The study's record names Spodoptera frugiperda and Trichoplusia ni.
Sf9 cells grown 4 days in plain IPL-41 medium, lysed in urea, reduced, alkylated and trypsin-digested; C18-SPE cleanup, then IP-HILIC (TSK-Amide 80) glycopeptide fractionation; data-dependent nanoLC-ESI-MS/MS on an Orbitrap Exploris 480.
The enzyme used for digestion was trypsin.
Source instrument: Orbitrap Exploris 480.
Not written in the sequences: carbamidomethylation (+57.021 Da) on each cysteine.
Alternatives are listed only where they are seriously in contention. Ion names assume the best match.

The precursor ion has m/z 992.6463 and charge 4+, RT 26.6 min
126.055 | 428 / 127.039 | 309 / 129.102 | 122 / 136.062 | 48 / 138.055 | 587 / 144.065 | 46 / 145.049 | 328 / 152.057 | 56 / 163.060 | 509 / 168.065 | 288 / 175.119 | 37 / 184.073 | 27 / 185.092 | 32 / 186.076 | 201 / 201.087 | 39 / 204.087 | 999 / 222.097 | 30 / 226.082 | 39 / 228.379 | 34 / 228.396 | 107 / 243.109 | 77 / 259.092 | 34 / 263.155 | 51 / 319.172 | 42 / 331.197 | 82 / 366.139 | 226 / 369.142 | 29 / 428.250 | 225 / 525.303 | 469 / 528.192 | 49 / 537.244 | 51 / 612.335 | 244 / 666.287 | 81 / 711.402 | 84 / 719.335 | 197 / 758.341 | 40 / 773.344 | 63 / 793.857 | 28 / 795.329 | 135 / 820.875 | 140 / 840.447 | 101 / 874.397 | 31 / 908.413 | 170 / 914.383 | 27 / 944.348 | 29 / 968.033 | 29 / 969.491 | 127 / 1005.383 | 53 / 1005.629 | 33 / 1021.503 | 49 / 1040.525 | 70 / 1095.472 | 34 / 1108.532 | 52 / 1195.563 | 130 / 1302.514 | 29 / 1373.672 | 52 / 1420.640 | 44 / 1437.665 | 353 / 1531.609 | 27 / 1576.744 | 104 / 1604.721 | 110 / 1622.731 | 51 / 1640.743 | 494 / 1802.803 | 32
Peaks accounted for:
175.119	y1 +R
319.172	y3 +GS
537.244	y5 +AM[Oxidation]
666.287	y6 +E
795.329	y7 +E
908.413	y8 +L
1021.503	y9 +I
1108.532	y10 +S
1195.563	y11 +S
243.109	b2 +NQ
226.082	b2-NH3
138.055	oxonium HexNAc fragment
144.065	oxonium HexNAc fragment
168.065	oxonium HexNAc-2H2O
186.076	oxonium HexNAc-H2O
204.087	oxonium HexNAc
366.139	oxonium HexHexNAc
528.192	oxonium Hex2HexNAc
719.335	Y0++
820.875	Y1++
1437.665	Y0
1640.743	Y1
201.087	int. EA
259.092	int. EE
Candidate: NQSSILEEAM[Oxidation]GSR, glycosylated (about 2530 Da of glycan, composition uncertain)
Match confidence: 0.90
Observed mass: 3966.556 Da